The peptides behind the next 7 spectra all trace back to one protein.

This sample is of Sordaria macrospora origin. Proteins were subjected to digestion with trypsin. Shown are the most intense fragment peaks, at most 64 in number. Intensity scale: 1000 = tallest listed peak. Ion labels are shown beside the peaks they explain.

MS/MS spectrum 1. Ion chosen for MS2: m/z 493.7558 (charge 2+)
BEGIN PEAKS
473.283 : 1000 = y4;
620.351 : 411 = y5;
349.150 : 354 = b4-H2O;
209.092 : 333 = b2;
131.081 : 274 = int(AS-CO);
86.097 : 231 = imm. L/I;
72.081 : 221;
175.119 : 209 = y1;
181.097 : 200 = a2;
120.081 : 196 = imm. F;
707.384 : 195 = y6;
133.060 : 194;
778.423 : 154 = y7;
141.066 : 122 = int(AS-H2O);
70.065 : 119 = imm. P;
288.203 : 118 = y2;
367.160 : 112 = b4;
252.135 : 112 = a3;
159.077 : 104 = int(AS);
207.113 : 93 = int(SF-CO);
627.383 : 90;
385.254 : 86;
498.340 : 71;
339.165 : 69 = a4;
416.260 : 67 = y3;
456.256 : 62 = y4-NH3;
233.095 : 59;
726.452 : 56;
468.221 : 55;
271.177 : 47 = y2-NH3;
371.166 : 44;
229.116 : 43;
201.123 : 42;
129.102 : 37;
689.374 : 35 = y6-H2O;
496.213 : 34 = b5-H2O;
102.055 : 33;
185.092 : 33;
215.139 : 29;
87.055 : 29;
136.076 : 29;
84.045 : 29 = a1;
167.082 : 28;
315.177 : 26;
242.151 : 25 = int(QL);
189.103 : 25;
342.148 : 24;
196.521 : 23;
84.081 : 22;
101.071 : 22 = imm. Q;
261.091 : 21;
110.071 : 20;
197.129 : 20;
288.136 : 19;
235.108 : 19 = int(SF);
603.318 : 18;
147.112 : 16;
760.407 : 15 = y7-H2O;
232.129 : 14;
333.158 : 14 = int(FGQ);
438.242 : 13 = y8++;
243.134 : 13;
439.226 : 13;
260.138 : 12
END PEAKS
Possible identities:
1. [-17.0265]-QPASFGQLR [99%]

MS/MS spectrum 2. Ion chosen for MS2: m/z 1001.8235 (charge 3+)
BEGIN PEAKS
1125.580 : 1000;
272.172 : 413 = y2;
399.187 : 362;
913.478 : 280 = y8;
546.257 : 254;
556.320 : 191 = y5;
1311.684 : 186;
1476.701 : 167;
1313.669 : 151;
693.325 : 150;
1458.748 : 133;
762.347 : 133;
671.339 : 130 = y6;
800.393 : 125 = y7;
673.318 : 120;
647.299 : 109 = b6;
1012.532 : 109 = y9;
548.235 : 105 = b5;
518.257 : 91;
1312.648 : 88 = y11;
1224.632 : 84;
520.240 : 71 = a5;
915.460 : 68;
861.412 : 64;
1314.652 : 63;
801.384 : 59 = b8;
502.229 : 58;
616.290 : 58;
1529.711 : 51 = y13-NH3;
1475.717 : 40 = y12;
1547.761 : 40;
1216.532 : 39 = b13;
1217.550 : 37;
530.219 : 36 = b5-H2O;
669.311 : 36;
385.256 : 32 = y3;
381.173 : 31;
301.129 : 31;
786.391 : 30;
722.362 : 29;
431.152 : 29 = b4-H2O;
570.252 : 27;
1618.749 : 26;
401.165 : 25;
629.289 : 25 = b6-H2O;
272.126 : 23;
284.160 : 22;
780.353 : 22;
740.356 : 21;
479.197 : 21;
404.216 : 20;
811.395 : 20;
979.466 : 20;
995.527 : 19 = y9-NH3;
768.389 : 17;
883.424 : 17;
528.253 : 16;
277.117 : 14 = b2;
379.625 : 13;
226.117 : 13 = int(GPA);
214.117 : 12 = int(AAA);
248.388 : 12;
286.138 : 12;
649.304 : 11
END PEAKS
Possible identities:
1. EFDGVVGPAGSAEVAAAYWNVLEDGNIPR [99%]

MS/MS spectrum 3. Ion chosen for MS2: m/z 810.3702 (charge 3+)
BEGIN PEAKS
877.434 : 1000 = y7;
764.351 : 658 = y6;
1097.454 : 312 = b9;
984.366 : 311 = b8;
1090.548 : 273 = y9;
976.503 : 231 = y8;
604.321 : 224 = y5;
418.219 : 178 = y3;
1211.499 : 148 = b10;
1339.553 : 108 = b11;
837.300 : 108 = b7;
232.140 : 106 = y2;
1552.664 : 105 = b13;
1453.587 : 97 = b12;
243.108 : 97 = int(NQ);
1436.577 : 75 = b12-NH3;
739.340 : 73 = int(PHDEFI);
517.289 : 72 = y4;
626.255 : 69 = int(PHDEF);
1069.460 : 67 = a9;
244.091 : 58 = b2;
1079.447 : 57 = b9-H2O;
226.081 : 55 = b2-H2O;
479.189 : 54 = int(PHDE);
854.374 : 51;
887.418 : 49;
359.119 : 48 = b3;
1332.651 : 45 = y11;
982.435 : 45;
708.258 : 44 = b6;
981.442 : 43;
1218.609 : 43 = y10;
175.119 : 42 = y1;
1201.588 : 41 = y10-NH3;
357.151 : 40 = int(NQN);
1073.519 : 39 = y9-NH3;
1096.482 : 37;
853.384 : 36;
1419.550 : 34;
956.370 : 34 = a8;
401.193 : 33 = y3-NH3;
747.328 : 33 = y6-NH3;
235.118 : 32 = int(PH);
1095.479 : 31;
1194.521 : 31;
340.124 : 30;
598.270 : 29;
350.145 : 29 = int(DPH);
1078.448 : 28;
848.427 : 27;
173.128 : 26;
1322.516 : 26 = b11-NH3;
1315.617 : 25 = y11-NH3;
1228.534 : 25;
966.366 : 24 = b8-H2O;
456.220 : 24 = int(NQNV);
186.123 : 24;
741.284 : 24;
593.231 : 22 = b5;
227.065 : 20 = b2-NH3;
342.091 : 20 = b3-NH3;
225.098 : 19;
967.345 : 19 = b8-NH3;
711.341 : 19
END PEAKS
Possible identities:
1. DQDPHDEFINQNVLC[+57.0215]SVWGR [99%]

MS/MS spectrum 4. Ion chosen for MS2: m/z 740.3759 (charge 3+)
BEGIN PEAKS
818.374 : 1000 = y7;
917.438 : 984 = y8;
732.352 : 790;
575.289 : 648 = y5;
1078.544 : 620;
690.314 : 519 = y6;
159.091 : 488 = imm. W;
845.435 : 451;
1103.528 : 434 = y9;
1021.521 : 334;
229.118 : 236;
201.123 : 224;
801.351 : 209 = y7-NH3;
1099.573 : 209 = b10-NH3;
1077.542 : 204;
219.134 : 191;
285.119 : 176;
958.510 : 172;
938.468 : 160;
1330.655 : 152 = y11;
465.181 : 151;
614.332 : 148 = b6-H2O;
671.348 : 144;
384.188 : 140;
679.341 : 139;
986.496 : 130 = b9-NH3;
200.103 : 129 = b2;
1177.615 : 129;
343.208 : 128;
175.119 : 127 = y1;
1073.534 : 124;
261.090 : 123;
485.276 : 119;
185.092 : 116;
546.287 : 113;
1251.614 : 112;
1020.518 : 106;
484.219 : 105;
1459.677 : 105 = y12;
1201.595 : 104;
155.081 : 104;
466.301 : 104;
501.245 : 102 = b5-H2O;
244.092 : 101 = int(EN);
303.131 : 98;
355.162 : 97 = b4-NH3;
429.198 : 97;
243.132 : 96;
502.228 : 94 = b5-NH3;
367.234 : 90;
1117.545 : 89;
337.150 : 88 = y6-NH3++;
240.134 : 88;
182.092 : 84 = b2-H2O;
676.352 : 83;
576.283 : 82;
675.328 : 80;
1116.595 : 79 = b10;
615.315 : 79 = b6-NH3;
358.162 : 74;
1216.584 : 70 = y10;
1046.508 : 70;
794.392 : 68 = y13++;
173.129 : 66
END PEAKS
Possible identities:
1. QAATFIKENLWVQDGTQNR [99%]
Likely also present: VEEALKDFNASGSL (2+, m/z 740.37): 219.134 y2, 229.118 b2, 358.162 b3, 429.198 b4, 1046.508 b9, 1117.545 b10, 1251.614 y12

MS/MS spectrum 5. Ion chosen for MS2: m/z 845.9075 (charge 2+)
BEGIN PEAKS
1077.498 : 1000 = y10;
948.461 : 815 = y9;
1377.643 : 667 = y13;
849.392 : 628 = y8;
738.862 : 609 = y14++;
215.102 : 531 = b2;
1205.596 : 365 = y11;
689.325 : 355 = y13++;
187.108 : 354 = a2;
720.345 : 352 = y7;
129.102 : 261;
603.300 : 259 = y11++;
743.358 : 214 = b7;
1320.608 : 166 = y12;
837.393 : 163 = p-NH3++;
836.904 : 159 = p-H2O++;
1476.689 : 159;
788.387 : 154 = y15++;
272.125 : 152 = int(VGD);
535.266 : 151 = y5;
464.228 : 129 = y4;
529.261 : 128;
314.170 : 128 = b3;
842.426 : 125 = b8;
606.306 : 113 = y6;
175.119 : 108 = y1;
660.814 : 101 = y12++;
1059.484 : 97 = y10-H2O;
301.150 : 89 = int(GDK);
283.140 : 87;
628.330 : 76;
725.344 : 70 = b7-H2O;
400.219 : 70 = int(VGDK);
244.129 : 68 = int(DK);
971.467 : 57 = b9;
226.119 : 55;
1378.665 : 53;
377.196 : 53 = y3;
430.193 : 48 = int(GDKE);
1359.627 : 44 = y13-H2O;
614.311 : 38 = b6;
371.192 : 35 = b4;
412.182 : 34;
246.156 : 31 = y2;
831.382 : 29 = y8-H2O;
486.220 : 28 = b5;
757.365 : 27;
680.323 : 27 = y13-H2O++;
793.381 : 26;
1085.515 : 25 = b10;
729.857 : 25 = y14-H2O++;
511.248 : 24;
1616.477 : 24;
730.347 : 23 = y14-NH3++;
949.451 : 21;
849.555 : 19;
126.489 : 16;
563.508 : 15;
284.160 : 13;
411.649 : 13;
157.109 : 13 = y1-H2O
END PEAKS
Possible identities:
1. DVVGDKEVENAASMAR [99%]

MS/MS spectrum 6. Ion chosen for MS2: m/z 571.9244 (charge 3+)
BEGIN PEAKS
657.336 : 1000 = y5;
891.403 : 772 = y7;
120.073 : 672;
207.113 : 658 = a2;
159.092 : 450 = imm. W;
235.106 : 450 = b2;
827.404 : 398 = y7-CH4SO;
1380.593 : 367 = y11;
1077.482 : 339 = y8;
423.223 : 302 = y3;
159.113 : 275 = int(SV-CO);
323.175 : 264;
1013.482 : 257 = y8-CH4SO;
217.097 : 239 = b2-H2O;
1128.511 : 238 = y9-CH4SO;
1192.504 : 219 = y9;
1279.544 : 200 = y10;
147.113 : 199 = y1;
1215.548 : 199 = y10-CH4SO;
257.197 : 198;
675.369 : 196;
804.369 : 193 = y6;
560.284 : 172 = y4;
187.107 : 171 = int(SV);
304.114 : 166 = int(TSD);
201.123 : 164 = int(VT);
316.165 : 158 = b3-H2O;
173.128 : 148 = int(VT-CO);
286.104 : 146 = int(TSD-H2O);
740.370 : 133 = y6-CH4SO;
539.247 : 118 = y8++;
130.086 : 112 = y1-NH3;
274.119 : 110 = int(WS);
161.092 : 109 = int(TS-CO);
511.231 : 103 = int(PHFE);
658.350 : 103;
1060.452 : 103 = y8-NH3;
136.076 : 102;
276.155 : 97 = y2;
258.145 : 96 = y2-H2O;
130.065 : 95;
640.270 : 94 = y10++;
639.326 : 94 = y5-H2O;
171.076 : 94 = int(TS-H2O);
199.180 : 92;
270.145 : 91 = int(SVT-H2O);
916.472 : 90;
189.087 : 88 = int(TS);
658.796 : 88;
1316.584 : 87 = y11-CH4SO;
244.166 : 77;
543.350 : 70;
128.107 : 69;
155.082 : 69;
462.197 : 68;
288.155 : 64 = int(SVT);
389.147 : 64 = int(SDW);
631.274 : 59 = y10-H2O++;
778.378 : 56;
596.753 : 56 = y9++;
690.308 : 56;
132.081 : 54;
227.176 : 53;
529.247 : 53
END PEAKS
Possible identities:
1. FSVTSDWSM[+15.9949]PHFEK [99%]

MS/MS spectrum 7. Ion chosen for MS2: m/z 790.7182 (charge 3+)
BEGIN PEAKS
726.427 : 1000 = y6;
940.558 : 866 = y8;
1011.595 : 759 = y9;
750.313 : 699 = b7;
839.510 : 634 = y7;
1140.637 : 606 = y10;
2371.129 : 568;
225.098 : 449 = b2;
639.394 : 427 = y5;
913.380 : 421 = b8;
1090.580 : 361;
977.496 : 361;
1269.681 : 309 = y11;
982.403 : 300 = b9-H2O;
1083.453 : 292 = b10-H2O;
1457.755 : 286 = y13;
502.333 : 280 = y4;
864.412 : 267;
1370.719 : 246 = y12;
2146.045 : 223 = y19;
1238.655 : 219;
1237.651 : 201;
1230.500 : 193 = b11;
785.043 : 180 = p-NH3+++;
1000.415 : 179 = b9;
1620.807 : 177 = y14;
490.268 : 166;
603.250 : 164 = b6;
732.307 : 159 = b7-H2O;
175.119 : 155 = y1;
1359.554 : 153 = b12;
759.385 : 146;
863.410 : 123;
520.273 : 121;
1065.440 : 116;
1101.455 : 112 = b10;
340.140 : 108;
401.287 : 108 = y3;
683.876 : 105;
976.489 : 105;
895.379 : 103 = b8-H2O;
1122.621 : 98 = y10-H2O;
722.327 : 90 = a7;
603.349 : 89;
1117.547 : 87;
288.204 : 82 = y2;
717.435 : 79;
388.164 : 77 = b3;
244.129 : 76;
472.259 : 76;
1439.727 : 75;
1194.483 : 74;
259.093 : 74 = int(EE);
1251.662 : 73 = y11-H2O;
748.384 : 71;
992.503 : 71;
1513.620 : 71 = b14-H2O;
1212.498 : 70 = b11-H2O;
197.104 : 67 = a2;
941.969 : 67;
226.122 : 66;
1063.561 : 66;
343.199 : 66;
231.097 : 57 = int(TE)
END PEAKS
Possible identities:
1. HSYTGGFYSTEEATLSHTILR [99%]
Likely also present: VDKFLIDLDGTTNK (2+, m/z 789.92): 343.199 b3, 490.268 b4, 520.273 y5, 603.349 b5, 748.384 y7, 863.410 y8, 976.489 y9

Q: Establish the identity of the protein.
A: Spermatogenesis-associated protein 20-like TRX domain-containing protein (SMACR_06007, A0A8S8ZDQ0).

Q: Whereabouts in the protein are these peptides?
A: QPASFGQLR (78-86), DVVGDKEVENAASMAR (361-376), FSVTSDWSMPHFEK (398-411), EFDGVVGPAGSAEVAAAYWNVLEDGNIPR (498-526), DQDPHDEFINQNVLCSVWGR (527-546), QAATFIKENLWVQDGTQNR (626-644), HSYTGGFYSTEEATLSHTILR (713-733).

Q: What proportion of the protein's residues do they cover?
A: Coverage by residue: 128 of 834 (15%).